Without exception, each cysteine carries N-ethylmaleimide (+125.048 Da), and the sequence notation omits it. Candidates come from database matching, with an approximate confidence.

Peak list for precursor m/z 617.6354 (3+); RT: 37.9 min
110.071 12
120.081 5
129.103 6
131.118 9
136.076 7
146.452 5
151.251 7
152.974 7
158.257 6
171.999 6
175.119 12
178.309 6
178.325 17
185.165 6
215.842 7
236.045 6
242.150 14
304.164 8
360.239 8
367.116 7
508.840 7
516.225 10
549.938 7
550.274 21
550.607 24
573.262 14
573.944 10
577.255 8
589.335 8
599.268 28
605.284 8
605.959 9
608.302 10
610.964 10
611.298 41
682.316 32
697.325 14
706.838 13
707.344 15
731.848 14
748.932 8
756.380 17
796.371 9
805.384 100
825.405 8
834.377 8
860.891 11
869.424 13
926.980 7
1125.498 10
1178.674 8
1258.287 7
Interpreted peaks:
175.12  y1
697.33  y6
834.38  y7
1125.50  y9
682.32  y11++
731.85  y12++
805.38  y13++
869.42  y14++
242.15  b2
589.34  b5
796.37  y13-H2O++
860.89  y14-NH3++
110.07  immonium H
120.08  immonium F
136.08  immonium Y
Peptide call: IQFVTHYQHSSGQYR
Reliability: 99%
Other possibilities: none
Modified residues: none
Molecular formula: C83H119N25O24
Theoretical neutral mass: 1849.8860 Da
Precursor mass error: -0.9 ppm
Matched intensity: 40%
Bond coverage: 9 of 14
Precursor neutral mass: 1849.884 Da
Cleavage: one end was not made by the enzyme
Residues whose order the peaks leave open: Y7-Q8, S10-Y14

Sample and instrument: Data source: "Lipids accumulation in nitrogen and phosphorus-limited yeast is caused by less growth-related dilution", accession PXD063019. Species in the dataset: Yarrowia lipolytica and Rhodotorula toruloides. The sample: strain: IFO0880; material: cells; method: label-free data-dependent acquisition, Orbitrap Fusion Lumos. enzyme=trypsin. Ions fragmented via HCD.